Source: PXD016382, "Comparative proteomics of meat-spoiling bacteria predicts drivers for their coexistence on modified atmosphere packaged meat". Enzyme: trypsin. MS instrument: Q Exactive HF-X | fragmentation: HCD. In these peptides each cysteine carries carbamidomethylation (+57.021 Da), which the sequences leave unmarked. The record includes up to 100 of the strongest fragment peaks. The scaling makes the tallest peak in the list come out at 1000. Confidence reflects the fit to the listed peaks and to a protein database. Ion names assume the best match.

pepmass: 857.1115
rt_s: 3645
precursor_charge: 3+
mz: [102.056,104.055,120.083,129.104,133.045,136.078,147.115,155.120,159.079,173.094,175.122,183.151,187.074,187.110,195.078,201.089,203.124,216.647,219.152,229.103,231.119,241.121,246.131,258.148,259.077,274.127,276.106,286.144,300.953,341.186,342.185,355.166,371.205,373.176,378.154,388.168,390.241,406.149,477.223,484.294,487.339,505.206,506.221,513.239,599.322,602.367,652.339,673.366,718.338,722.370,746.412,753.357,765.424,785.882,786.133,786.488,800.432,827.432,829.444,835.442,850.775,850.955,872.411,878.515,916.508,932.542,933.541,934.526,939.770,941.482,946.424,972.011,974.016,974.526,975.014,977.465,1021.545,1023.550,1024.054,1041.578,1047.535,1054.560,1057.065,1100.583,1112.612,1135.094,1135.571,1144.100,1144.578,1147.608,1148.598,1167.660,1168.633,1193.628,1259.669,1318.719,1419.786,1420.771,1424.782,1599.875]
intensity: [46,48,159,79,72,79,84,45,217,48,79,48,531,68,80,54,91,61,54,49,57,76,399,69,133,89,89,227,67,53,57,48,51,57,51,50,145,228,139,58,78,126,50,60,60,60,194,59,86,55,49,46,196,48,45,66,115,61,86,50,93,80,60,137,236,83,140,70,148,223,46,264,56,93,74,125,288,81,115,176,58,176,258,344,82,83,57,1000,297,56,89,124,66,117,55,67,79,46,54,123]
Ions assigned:
147.115  y1
371.205  y3
484.294  y4
599.322  y5
827.432  y7
941.482  y8
1054.560  y9
1167.660  y10
1424.782  y13
1148.598  y21(2+)
274.127  b2
388.168  b3
129.104  y1-H2O
133.045  a1
246.131  a2
102.056  imm. E
Candidate: CINGLEDITEGSLLINDIDLHSK (high)
PTMs: only the fixed ones
Theoretical neutral mass: 2568.2741 Da
Bonds covered: 11 of 22
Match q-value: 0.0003
Taxon: Carnobacterium maltaromaticum
Observed mass: 2568.313 Da
Stretches of unproven order: C1-I2, G4-E10, G11-L13, D17-I18, H21-S22